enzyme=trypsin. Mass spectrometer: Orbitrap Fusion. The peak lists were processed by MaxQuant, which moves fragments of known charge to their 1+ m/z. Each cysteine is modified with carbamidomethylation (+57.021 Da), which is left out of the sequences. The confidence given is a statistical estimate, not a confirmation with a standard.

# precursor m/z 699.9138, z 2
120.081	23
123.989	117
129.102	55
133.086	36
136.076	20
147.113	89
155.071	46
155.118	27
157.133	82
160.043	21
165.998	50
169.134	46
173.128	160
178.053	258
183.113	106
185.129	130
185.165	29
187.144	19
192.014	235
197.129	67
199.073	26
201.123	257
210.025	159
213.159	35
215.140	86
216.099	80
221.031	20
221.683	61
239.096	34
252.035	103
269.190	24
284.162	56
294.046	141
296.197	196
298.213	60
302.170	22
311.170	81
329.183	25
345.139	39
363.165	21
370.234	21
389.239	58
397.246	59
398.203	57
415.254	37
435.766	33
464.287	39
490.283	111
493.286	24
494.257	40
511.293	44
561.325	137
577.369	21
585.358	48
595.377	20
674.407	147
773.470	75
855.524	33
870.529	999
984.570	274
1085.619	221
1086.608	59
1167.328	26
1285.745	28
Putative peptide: LSLTNPVIATLEK - 0.99
PTMs: none | Molecular formula: C63H111N15O20 | Calculated mass: 1397.8130 Da | Explained intensity: 66% | Bonds covered: 11 of 12 | Neutral mass: 1397.813 Da
Peak labels:
147.113 y1
389.239 y3
490.283 y4
561.325 y5
674.407 y6
773.470 y7
870.529 y8
435.766 y8++
984.570 y9
1085.619 y10
1285.745 y12
201.123 b2
415.254 b4
129.102 y1-H2O
183.113 b2-H2O
296.197 b3-H2O
397.246 b4-H2O
173.128 a2
157.133 IA-CO internal
169.134 PV-CO internal
185.129 IA internal
185.165 VI-CO internal
187.144 LT-CO internal
197.129 PV internal
213.159 VI internal
215.140 LT internal
216.099 TN internal
284.162 SLT-H2O internal
302.170 SLT internal
311.170 NPV internal
329.183 LTN internal
595.377 PVIATL internal